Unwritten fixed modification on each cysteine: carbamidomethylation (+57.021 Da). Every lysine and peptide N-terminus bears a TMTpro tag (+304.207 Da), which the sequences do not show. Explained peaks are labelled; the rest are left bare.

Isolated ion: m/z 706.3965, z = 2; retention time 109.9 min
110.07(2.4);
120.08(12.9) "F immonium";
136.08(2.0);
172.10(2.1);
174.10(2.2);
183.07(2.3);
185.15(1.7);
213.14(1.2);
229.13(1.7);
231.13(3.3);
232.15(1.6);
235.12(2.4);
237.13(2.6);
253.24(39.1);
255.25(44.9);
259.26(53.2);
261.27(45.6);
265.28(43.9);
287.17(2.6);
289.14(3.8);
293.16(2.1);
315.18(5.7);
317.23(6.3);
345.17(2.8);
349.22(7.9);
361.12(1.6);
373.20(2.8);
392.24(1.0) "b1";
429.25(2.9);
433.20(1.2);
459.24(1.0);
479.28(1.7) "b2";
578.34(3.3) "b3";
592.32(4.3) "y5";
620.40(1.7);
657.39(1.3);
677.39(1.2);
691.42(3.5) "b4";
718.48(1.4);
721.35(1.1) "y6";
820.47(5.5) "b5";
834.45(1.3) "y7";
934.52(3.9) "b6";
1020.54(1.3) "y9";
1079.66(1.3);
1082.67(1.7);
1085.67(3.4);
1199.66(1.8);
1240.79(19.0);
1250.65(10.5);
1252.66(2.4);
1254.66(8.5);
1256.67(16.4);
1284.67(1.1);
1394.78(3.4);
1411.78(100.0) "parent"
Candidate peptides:
1. SSVLENFVGR (probable)
PTMs: only the fixed ones
Formula: C56[13C]7H103N15[15N]2O19
Precursor error: -0.5 ppm
Intensity explained: 28%
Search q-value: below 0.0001
Measured neutral mass: 1410.778 Da
Order taken from the database: F7-R10

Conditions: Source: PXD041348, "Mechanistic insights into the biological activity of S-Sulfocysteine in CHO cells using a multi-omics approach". Source species: Cricetulus griseus. Sample details: run type: fraction series; strain: CHO-K1 GS; material: cells; extract: tryptic peptides, high pH reversed-phase fraction; fraction: fraction 3. Digestion: trypsin. The peptides were measured on timsTOF Pro.